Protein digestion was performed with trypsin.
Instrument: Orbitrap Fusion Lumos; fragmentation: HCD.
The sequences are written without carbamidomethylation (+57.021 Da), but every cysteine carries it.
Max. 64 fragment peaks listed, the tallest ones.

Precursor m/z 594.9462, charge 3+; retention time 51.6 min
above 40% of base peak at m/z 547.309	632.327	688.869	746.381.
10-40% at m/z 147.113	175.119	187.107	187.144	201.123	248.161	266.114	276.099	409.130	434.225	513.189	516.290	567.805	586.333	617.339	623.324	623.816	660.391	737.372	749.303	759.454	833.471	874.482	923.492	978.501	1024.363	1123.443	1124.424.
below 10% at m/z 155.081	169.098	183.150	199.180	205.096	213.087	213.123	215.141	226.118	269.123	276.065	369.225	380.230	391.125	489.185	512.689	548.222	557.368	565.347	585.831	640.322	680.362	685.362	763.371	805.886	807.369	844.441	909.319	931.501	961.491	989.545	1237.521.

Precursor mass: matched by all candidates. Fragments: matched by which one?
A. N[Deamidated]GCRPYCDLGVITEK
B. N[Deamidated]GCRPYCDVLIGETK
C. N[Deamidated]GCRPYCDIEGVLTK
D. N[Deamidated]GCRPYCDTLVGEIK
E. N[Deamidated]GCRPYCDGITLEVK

Select B (N[Deamidated]GCRPYCDVLIGETK).

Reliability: 95%
Fragment ions: 147.113: y1; 248.161: y2; 380.230: y7++; 434.225: y4; 489.185: b4; 512.689: b8++; 547.309: y5; 660.391: y6; 749.303: b6; 759.454: y7; 805.886: y13++; 874.482: y8; 1024.363: b8; 1123.443: b9